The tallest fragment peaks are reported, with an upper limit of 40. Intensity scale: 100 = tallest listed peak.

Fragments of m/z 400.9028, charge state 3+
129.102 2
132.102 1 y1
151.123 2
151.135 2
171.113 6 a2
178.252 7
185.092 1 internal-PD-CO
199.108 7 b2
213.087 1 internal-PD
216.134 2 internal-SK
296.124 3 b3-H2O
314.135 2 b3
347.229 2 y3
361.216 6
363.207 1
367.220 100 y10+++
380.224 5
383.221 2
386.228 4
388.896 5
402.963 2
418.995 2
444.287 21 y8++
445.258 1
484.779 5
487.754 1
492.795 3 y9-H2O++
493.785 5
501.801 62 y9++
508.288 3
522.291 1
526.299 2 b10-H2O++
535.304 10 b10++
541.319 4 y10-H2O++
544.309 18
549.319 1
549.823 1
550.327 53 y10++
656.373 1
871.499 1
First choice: TPDTGRILSKL
Confidence in the match: confident, 99%
Elemental formula: C52H93N15O17; Matched intensity: 78%; Cleavages seen: 5 of 10; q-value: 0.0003; Order not shown by the fragments: T4-L8, S9-K10

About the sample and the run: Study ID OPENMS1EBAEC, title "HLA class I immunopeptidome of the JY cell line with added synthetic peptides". The material is from Homo sapiens. Conditions of this sample: strain: JY cell line. Digestion: none; peptides measured without protease treatment. Fragmentation: CID.